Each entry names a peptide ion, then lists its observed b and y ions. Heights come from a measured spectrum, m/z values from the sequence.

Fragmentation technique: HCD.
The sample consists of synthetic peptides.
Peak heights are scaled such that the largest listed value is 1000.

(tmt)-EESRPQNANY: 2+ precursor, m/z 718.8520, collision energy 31
182.081 <50> [y1]
296.124 <160> [y2]
359.213 <290> [b1]
367.161 <20> [y3]
414.724 <30> [b5^2]
478.754 <80> [b6^2]
481.204 <40> [y4]
488.255 <500> [b2]
535.775 <250> [b7^2]
571.294 <300> [b8^2]
575.287 <100> [b3]
628.315 <1000> [b9^2]
706.315 <440> [y6]
731.389 <370> [b4]
862.417 <50> [y7]
949.449 <490> [y8]
956.500 <30> [b6]
1070.543 <40> [b7]
1078.491 <250> [y9]
1141.580 <60> [b8]

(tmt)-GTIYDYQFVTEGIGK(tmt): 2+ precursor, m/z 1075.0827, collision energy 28
287.192 <70> [b1]
376.276 <390> [y1]
388.239 <190> [b2]
433.297 <660> [y2]
501.323 <350> [b3]
546.381 <100> [y3]
603.403 <610> [y4]
664.387 <200> [b4]
732.445 <240> [y5]
779.414 <1000> [b5]
833.493 <560> [y6]
932.561 <200> [y7]
942.477 <190> [b6]
1070.536 <310> [b7]
1079.630 <250> [y8]
1207.688 <120> [y9]
1217.604 <210> [b8]
1316.672 <210> [b9]
1370.752 <340> [y10]
1485.779 <110> [y11]
1546.763 <80> [b11]
1648.842 <90> [y12]

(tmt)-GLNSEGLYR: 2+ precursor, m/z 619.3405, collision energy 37
175.119 <850> [y1]
287.192 <250> [b1]
338.182 <100> [y2]
400.276 <170> [b2]
451.266 <30> [y3]
508.288 <540> [y4]
514.319 <260> [b3]
601.351 <250> [b4]
637.330 <60> [y5]
724.362 <120> [y6]
730.393 <370> [b5]
787.415 <1000> [b6]
838.405 <170> [y7]
900.499 <520> [b7]
951.489 <90> [y8]

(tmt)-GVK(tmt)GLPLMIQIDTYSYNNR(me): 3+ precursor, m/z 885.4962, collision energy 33
189.135 <50> [y1]
287.192 <10> [b1]
303.178 <10> [y2]
372.263 <20> [b3^2]
386.260 <20> [b2]
400.773 <60> [b4^2]
417.220 <30> [y3]
457.315 <500> [b5^2]
505.842 <60> [b6^2]
562.384 <650> [b7^2]
580.284 <50> [y4]
627.904 <1000> [b8^2]
644.302 <10> [y10^2]
667.316 <160> [y5]
684.446 <660> [b9^2]
743.518 <20> [b3]
748.475 <790> [b10^2]
800.539 <40> [b4]
805.017 <180> [b11^2]
830.379 <130> [y6]
862.531 <220> [b12^2]
871.433 <30> [y14^2]
913.055 <70> [b13^2]
913.624 <150> [b5]
931.427 <230> [y7]
994.586 <20> [b14^2]
1038.102 <20> [b15^2]
1046.454 <390> [y8]
1123.760 <50> [b7]
1159.538 <250> [y9]
1254.801 <70> [b8]
1287.596 <210> [y10]
1367.885 <40> [b9]
1400.680 <110> [y11]
1495.943 <10> [b10]
1531.721 <60> [y12]
1741.858 <60> [y14]

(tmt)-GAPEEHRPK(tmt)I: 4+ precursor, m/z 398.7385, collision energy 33
287.192 <160> [b1]
293.862 <70> [y5^3]
336.180 <10> [b7^3]
358.229 <1000> [b2]
371.760 <80> [y4^2]
412.242 <50> [y8^3]
440.290 <470> [y5^2]
489.360 <20> [y2]
504.811 <350> [y6^2]
569.333 <270> [y7^2]
584.324 <140> [b4]
586.413 <150> [y3]
617.859 <50> [y8^2]
713.367 <30> [b5]

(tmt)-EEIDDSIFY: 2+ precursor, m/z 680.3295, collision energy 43
182.081 <200> [y1]
329.150 <160> [y2]
359.213 <190> [b1]
488.255 <430> [b2]
601.339 <220> [b3]
716.366 <330> [b4]
831.393 <1000> [b5]
872.404 <20> [y7]
918.425 <490> [b6]
1031.509 <20> [b7]